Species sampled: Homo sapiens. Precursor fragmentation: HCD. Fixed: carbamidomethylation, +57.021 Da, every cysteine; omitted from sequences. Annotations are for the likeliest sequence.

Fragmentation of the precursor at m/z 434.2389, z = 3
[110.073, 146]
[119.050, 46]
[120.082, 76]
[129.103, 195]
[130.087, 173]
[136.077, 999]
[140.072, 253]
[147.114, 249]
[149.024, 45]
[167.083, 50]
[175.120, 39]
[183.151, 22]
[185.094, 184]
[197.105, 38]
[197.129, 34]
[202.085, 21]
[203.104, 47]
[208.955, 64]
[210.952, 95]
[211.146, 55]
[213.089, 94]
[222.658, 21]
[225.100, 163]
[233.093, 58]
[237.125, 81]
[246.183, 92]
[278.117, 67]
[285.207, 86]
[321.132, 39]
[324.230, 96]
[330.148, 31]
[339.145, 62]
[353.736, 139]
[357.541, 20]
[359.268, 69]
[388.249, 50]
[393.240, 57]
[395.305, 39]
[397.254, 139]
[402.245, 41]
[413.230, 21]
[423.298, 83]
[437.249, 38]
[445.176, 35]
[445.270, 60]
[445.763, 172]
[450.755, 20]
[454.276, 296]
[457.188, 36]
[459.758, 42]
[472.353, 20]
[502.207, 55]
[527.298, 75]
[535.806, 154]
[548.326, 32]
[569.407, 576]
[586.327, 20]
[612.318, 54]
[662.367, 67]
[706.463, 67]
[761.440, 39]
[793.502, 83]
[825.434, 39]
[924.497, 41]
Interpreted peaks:
m/z 147.114: y1 +K
m/z 246.183: y2 +V
m/z 359.268: y3 +L
m/z 472.353: y4 +L
m/z 569.407: y5 +P
m/z 285.207: y5++
m/z 706.463: y6 +H
m/z 353.736: y6++
m/z 793.502: y7 +S
m/z 397.254: y7++
m/z 454.276: y8++ +N
m/z 535.806: y9++ +Y
m/z 357.541: y9+++
m/z 586.327: y10++ +T
m/z 129.103: y1-H2O
m/z 130.087: y1-NH3
m/z 388.249: y7-H2O++
m/z 445.270: y8-H2O++
m/z 445.763: y8-NH3++
m/z 527.298: y9-NH3++
m/z 213.089: b2-H2O
m/z 203.104: a2
m/z 183.151: int(PL-CO)
m/z 197.105: int(SH-CO)
m/z 202.085: int(NS)
m/z 211.146: int(PL)
m/z 225.100: int(SH)
m/z 278.117: int(YN)
m/z 321.132: int(NSH-H2O)
m/z 324.230: int(PLL)
m/z 339.145: int(NSH)
m/z 423.298: int(PLLV)
m/z 502.207: int(YNSH)
m/z 110.073: immonium H
m/z 136.077: immonium Y
Proposed peptide: ETYNSHPLLVK
Assignment confidence: 0.99
Could also be: none close
Modifications: none
Molecular formula: C59H93N15O18
Calculated mass: 1299.6823 Da
Precursor mass error: +9.6 ppm
Bond coverage: 10 of 10
Protein match: THO complex subunit 2 (THOC2, Q8NI27)
Position in protein: 530-540
Species: Homo sapiens